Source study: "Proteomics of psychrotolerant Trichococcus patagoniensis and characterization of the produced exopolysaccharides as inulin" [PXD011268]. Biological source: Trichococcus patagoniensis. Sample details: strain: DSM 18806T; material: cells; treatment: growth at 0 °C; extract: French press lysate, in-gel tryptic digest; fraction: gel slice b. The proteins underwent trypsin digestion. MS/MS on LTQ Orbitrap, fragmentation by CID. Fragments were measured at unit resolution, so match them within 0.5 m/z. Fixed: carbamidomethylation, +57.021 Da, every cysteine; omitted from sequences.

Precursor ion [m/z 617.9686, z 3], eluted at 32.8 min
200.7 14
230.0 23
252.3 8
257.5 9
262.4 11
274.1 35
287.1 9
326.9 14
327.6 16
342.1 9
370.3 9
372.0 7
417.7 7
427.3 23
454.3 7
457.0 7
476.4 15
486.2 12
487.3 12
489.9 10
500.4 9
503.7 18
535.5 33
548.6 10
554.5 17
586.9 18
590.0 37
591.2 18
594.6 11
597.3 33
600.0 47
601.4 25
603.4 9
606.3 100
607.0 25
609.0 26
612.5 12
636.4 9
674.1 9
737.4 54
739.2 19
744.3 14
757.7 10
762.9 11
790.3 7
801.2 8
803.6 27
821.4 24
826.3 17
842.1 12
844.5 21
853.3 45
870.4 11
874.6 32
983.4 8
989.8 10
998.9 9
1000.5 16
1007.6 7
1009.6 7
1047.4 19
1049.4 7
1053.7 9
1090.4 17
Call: FHAENGTLESYVEEVK
Match confidence: probable
Runners-up: none close
Mods: none; Calculated monoisotopic mass: 1850.8687 Da; Error: +8.3 ppm; Backbone bonds with an ion: 4 of 15; Species: Trichococcus patagoniensis
Peak labels: 486.2 is y4-H2O, 500.4 is b9²⁺, 548.6 is y9²⁺, 590.0 is y10-H2O²⁺, 603.4 is y5, 870.4 is b8